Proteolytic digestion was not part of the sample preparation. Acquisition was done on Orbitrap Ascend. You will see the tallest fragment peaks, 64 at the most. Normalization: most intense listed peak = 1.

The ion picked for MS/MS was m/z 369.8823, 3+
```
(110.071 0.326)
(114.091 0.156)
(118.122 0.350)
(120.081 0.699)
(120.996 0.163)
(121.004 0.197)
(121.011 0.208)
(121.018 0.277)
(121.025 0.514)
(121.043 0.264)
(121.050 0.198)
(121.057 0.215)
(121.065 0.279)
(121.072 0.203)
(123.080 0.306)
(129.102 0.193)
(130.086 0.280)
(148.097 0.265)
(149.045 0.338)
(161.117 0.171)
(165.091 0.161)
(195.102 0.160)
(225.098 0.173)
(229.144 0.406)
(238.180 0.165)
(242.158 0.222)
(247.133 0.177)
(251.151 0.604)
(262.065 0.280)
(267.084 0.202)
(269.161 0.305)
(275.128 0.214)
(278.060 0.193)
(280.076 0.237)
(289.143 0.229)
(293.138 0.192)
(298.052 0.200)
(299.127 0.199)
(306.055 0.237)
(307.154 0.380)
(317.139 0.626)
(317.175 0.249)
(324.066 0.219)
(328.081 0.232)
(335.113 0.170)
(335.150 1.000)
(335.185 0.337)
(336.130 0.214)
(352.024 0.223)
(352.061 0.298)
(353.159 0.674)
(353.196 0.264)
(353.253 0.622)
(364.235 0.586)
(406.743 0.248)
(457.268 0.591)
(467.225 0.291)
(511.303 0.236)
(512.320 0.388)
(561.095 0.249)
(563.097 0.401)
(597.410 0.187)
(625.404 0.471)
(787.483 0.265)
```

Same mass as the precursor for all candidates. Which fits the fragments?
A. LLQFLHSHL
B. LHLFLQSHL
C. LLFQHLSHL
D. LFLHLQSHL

Which one? B, LHLFLQSHL.

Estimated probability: 0.95
Identified fragments: [(110.071, "Imm-H"), (114.091, "y1-18"), (120.081, "Imm-F"), (251.151, "b2"), (269.161, "y2"), (364.235, "b3"), (467.225, "y4-17"), (511.303, "b4")]